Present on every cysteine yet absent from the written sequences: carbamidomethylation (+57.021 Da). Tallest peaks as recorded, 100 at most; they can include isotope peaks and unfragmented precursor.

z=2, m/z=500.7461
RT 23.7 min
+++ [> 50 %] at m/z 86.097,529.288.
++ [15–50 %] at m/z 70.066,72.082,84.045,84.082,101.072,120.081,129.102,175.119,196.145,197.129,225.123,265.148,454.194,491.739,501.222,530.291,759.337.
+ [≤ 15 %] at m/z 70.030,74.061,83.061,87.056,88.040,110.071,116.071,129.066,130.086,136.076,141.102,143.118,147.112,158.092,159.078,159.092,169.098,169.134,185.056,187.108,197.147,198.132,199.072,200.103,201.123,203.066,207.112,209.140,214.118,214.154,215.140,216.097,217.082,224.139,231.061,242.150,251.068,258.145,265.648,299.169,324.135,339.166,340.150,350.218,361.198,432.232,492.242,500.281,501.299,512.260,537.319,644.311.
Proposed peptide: QLDDPAWR [99%]
Formula: C44H65N13O14; Calculated mass: 999.4774 Da; Precursor mass error: +0.3 ppm; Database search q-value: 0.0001; From protein: M38 (Beta-aspartyl dipeptidase) family protein (MXAN_2373, Q1D9T0); Residues: 326-333; Taxon: Myxococcus xanthus; Neutral mass: 999.478 Da; Order not shown by the fragments: Q1-L2
Fragment annotation: 70.066 imm. P, 84.045 imm. Q-NH3, 86.097 imm. L/I, 88.040 imm. D, 101.072 a1, 141.102 PA-CO internal, 158.092 y1-NH3, 159.092 imm. W, 169.098 PA internal, 175.119 y1, 203.066 DD-CO internal, 214.154 a2, 224.139 b2-H2O, 225.123 b2-NH3, 231.061 DD internal, 242.150 b2, 265.148 y4^2, 265.648 y4^2 13C, 339.166 b3-H2O, 340.150 b3-NH3, 361.198 y2, 432.232 y3, 454.194 b4-H2O, 491.739 precursor-H2O^2, 492.242 precursor-H2O^2 13C, 512.260 y4-NH3, 529.288 y4, 530.291 y4 13C, 644.311 y5, 759.337 y6

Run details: Organism: Myxococcus xanthus DK 1622. Conditions of this sample: strain: DK1622 derivative. Digestion protease: trypsin. Acquisition was done on Q Exactive.